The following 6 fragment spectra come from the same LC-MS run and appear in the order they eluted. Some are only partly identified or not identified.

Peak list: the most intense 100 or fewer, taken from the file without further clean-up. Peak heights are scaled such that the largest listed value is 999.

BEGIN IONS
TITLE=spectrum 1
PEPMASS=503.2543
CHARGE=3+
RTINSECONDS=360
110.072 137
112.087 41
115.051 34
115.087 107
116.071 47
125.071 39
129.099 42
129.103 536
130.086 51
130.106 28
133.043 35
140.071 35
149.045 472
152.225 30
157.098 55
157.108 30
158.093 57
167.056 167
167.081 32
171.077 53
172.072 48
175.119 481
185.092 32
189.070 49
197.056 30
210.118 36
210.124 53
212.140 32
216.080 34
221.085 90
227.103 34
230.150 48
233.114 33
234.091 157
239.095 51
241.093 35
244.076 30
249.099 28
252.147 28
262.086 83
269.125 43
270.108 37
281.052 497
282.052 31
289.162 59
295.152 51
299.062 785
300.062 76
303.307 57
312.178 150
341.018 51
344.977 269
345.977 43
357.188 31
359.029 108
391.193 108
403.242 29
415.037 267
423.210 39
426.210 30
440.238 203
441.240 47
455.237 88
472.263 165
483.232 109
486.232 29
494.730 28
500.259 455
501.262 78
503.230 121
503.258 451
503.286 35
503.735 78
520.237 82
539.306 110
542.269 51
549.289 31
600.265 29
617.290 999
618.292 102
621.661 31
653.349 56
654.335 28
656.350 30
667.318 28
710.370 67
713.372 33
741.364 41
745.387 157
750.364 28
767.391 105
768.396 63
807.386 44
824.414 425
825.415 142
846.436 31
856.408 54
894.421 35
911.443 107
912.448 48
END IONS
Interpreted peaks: [(175.119, "y1 +R"), (312.178, "y2 +H"), (440.238, "y3 +Q"), (539.306, "y4 +V"), (653.349, "y5 +N"), (710.370, "y6 +G"), (767.391, "y7 +G"), (824.414, "y8 +G"), (911.443, "y9 +S"), (455.237, "y13^3"), (500.259, "b5"), (741.364, "b8 +PSG"), (667.318, "b14^2"), (157.108, "y1-H2O"), (158.093, "y1-NH3"), (295.152, "y2-NH3"), (423.210, "y3-NH3"), (750.364, "y7-NH3"), (807.386, "y8-NH3"), (894.421, "y9-NH3"), (483.232, "b5-NH3"), (472.263, "a5"), (713.372, "a8"), (503.258, "precursor^3"), (172.072, "internal-GGG"), (269.125, "internal-GNP"), (110.072, "imm. H"), (112.087, "imm. R-NH3"), (441.240, "y3 iso1"), (501.262, "b5 iso1"), (768.396, "y7 iso1"), (825.415, "y8 iso1"), (912.448, "y9 iso1")]
Best candidate: GSR[+28.0313]GNPSGGGNVQHR (85%) / another sequence or form (15%)
PTMs: dimethylation on R3 | Theoretical neutral mass: 1506.7400 Da | Precursor error: +0.7 ppm

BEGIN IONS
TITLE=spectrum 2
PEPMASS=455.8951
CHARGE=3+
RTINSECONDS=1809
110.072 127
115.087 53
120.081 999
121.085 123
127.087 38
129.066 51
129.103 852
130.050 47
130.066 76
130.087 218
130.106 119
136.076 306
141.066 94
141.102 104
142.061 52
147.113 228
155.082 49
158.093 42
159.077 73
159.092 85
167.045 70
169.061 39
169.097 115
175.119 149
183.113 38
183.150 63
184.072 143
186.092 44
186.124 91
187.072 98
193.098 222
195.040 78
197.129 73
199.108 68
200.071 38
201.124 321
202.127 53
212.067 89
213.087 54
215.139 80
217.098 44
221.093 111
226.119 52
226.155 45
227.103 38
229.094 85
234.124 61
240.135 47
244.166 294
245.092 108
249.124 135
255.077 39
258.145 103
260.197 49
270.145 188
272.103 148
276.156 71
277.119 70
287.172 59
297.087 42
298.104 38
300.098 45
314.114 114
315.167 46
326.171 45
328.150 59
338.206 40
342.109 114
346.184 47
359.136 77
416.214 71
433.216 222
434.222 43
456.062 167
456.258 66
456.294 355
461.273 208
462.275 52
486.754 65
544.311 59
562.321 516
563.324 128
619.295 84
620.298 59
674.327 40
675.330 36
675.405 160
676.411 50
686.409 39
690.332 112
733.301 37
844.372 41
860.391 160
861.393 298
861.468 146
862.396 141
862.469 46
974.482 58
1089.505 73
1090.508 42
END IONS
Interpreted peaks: [(147.113, "y1 +K"), (276.156, "y2 +E"), (461.273, "y3 +K[+57.0215]"), (562.321, "y4 +T"), (675.405, "y5 +I"), (338.206, "y5^2"), (861.468, "y7 +GE"), (229.094, "b2 +NN"), (129.103, "y1-H2O"), (130.087, "y1-NH3"), (258.145, "y2-H2O"), (544.311, "y4-H2O"), (486.754, "y8-H2O^2"), (212.067, "b2-NH3"), (359.136, "b3-NH3"), (416.214, "internal-TK[+57.0215]E"), (120.081, "imm. F"), (121.085, "imm. F iso1"), (462.275, "y3 iso1"), (563.324, "y4 iso1"), (676.411, "y5 iso1"), (862.469, "y7 iso1")]
Best candidate: NNFEGEITK[+57.0215]EK (70%) / another sequence or form (30%)

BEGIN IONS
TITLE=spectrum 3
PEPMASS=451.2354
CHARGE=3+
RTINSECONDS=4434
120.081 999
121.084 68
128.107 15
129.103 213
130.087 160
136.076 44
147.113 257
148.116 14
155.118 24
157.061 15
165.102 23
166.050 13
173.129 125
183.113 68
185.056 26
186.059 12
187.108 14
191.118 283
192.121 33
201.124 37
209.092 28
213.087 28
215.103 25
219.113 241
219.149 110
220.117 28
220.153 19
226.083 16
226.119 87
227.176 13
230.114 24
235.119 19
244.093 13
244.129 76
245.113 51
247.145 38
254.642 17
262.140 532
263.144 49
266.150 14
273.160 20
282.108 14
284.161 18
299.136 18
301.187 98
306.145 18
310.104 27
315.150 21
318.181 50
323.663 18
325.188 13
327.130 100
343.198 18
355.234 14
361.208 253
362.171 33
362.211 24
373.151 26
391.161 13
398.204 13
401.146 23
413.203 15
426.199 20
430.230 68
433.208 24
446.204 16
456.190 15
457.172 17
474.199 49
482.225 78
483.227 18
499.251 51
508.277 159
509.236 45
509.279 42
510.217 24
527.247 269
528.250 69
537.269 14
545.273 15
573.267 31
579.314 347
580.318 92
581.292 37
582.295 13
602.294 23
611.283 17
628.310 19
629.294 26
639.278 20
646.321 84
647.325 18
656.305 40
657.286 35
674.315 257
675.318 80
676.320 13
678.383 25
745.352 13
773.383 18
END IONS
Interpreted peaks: [(147.113, "y1 +K"), (262.140, "y2 +D"), (361.208, "y3 +V"), (508.277, "y4 +F"), (254.642, "y4^2"), (579.314, "y5 +A"), (678.383, "y6 +V"), (201.124, "b2 +TV"), (674.315, "b6"), (773.383, "b7 +V"), (129.103, "y1-H2O"), (130.087, "y1-NH3"), (244.129, "y2-H2O"), (245.113, "y2-NH3"), (343.198, "y3-H2O"), (183.113, "b2-H2O"), (656.305, "b6-H2O"), (657.286, "b6-NH3"), (173.129, "a2"), (646.321, "a6"), (187.108, "internal-VD-CO"), (191.118, "internal-AF-CO"), (215.103, "internal-VD"), (219.113, "internal-AF"), (219.149, "internal-FV-CO"), (226.083, "internal-EN-H2O"), (244.093, "internal-EN"), (247.145, "internal-FV"), (318.181, "internal-VAF"), (362.171, "internal-FVD"), (433.208, "internal-AFVD"), (474.199, "internal-VMEN"), (120.081, "imm. F"), (121.084, "imm. F iso1"), (148.116, "y1 iso1"), (192.121, "internal-AF-CO iso1"), (220.117, "internal-AF iso1"), (220.153, "internal-FV-CO iso1"), (263.144, "y2 iso1"), (362.211, "y3 iso1"), (509.279, "y4 iso1"), (580.318, "y5 iso1"), (647.325, "a6 iso1"), (675.318, "b6 iso1"), (676.320, "b6 iso2")]
Best candidate: TVMENVVAFVDK (75%) / another sequence or form (25%)

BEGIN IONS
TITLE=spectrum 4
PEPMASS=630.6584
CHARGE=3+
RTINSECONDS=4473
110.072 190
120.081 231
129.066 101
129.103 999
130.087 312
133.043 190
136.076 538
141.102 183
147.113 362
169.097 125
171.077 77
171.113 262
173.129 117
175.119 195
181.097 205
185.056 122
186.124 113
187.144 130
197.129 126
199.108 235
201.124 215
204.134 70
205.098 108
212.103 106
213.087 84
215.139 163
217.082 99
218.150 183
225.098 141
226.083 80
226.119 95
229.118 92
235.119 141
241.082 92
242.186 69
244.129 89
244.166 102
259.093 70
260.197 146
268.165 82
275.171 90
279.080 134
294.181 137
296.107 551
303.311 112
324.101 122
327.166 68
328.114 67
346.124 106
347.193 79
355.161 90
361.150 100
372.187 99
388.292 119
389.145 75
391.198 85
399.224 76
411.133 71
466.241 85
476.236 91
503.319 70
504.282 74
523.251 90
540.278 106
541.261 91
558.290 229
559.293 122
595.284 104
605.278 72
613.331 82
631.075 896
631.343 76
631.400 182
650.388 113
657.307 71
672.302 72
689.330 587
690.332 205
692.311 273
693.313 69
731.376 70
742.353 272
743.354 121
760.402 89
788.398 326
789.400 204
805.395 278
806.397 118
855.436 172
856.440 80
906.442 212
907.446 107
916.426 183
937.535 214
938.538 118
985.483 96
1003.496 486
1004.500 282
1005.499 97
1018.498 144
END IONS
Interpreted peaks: [(147.113, "y1 +K"), (218.150, "y2 +A"), (347.193, "y3 +E"), (476.236, "y4 +E"), (605.278, "y5 +E"), (692.311, "y6 +S"), (805.395, "y7 +L"), (906.442, "y8 +T"), (1003.496, "y9 +P"), (186.124, "b1 +[+57.0215]-K"), (372.187, "b3 +GE"), (558.290, "b5 +SV"), (689.330, "b6 +M"), (788.398, "b7 +V"), (129.103, "y1-H2O"), (130.087, "y1-NH3"), (201.124, "y2-NH3"), (985.483, "y9-H2O"), (226.119, "b2-NH3"), (355.161, "b3-NH3"), (540.278, "b5-H2O"), (541.261, "b5-NH3"), (672.302, "b6-NH3"), (760.402, "a7"), (328.114, "internal-SEE-H2O"), (346.124, "internal-SEE"), (399.224, "internal-PTLS"), (657.307, "internal-PTLSEE"), (559.293, "b5 iso1"), (690.332, "b6 iso1"), (693.313, "y6 iso1"), (789.400, "b7 iso1"), (806.397, "y7 iso1"), (907.446, "y8 iso1"), (1004.500, "y9 iso1"), (1005.499, "y9 iso2")]
Best candidate: [+57.0215]-KGESVMVVPTLSEEEAK (70%) / K[+57.0215]GESVMVVPTLSEEEAK (5%) / another sequence or form (25%)

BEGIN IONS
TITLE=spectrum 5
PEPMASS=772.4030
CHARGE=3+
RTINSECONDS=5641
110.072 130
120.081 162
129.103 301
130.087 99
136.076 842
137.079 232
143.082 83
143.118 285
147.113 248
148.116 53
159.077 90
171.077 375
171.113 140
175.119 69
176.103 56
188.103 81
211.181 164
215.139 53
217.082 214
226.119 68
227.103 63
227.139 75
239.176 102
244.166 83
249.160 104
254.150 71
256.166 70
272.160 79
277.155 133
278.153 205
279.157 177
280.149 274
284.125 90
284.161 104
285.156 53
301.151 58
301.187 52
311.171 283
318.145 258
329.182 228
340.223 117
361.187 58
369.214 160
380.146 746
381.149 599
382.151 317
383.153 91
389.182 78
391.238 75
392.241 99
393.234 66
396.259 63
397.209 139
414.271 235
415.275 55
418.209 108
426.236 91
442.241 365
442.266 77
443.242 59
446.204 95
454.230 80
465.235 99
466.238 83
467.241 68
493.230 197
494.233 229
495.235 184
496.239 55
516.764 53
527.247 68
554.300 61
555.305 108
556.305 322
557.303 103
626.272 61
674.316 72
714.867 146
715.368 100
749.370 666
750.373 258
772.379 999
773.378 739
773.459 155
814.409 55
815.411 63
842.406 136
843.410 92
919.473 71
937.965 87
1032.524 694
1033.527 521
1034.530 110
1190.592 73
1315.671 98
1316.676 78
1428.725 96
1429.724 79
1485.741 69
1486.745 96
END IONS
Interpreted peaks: [(175.119, "y1 +R"), (442.241, "y4 +P[+15.9949]GP"), (749.370, "y7 +P[+15.9949]GH"), (919.473, "y9 +GL"), (1032.524, "y10 +P[+15.9949]"), (516.764, "y10^2"), (1315.671, "y13 +P[+15.9949]GL"), (1428.725, "y14 +P[+15.9949]"), (714.867, "y14^2"), (1485.741, "y15 +G"), (171.113, "b2 +GI"), (272.160, "b3 +T"), (329.182, "b4 +G"), (442.266, "b5 +L"), (254.150, "b3-H2O"), (311.171, "b4-H2O"), (143.118, "a2"), (244.166, "a3"), (301.187, "a4"), (414.271, "a5"), (284.125, "internal-GP[+15.9949]P[+15.9949]"), (284.161, "internal-GLP[+15.9949]"), (318.145, "internal-P[+15.9949]GF"), (389.182, "internal-P[+15.9949]GFA"), (397.209, "internal-P[+15.9949]P[+15.9949]GL"), (446.204, "internal-P[+15.9949]GFAG"), (454.230, "internal-P[+15.9949]GLP[+15.9949]G"), (110.072, "imm. H"), (120.081, "imm. F"), (415.275, "a5 iso1"), (443.242, "y4 iso1"), (715.368, "y14^2 iso1"), (750.373, "y7 iso1"), (1033.527, "y10 iso1"), (1034.530, "y10 iso2"), (1316.676, "y13 iso1"), (1429.724, "y14 iso1"), (1486.745, "y15 iso1")]
Best candidate: GITGLP[+15.9949]GFAGP[+15.9949]P[+15.9949]GLP[+15.9949]GLP[+15.9949]GHP[+15.9949]GPR (65%) / another sequence or form (35%)

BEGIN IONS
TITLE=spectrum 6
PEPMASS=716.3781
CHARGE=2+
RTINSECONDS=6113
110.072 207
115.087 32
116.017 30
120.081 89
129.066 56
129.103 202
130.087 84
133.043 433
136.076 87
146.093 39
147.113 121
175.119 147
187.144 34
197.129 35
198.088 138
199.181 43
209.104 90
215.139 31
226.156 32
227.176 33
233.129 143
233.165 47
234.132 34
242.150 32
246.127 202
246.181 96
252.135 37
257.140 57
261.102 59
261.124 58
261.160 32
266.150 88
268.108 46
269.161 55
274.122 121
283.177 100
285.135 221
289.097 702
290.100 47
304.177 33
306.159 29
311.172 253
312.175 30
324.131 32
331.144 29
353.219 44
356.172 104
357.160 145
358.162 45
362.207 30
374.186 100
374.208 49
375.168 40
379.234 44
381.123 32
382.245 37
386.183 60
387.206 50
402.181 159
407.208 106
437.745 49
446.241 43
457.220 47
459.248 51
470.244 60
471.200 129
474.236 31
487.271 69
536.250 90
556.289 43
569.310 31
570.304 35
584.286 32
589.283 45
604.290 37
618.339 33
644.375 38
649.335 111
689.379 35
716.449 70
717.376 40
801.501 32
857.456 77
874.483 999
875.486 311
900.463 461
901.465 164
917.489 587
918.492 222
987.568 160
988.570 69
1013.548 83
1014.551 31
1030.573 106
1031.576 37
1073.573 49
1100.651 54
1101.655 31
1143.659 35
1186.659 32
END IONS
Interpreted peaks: [(175.119, "y1 +R"), (306.159, "y2 +M"), (407.208, "y3 +T"), (536.250, "y4 +E"), (649.335, "y5 +I"), (917.489, "y7 +PK[+43.0058]"), (459.248, "y7^2"), (1030.573, "y8 +L"), (1143.659, "y9 +L"), (129.066, "b2 +GA"), (289.097, "b3 +C[+57.0215]"), (402.181, "b4 +L"), (900.463, "y7-NH3"), (1013.548, "y8-NH3"), (261.102, "a3"), (374.186, "a4"), (382.245, "internal-LPK[+43.0058]"), (387.206, "internal-C[+57.0215]LL"), (133.043, "imm. C(cam)"), (290.100, "b3 iso1"), (901.465, "y7-NH3 iso1"), (918.492, "y7 iso1"), (1014.551, "y8-NH3 iso1"), (1031.576, "y8 iso1")]
Best candidate: GAC[+57.0215]LLPK[+43.0058]IETMR (85%) / another sequence or form (15%)
PTMs: carbamidomethylation on C3 and carbamylation on K7 | Theoretical neutral mass: 1430.7374 Da | Precursor error: +3.0 ppm

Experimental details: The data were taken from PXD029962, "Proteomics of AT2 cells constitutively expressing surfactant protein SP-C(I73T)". organism=Mus musculus. The digesting enzyme was trypsin. Spectra were acquired by HCD fragmentation; the instrument was Q Exactive HF.